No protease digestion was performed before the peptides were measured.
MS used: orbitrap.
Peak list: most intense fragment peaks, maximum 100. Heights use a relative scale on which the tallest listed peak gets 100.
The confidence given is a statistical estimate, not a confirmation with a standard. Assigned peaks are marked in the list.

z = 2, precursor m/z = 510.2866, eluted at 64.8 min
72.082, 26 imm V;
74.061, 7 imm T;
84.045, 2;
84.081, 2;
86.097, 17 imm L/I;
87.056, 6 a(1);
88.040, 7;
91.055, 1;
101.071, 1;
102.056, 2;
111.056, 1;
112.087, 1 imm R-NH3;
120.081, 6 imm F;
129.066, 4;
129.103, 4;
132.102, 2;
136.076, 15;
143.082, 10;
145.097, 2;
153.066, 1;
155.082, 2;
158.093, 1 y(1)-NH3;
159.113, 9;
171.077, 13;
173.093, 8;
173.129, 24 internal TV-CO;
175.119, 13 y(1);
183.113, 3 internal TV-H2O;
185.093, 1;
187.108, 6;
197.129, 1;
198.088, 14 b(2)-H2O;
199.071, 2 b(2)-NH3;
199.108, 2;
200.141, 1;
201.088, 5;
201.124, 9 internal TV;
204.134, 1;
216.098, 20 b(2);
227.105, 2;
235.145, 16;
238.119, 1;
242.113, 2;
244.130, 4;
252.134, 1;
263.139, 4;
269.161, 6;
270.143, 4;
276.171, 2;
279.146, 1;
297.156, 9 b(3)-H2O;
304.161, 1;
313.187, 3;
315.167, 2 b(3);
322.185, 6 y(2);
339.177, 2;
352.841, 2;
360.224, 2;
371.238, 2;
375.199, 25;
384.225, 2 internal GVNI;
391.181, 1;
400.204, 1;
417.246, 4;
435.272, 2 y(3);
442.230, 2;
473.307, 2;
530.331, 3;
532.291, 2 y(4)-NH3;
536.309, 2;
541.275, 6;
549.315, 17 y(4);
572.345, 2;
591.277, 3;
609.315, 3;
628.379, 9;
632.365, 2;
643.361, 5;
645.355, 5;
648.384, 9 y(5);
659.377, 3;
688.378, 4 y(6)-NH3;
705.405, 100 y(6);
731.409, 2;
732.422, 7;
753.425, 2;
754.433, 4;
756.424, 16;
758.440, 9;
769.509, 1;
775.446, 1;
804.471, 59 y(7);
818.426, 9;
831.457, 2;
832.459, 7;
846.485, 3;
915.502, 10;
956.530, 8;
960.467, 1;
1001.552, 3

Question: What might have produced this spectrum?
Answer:
1. NTVGVNIFR (confidence 99%)

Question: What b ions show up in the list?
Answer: b2 and b3.

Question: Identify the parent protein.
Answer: UDP-glucose:glycoprotein glucosyltransferase 2 (UGGT2, Q9NYU1), residues 846 to 854.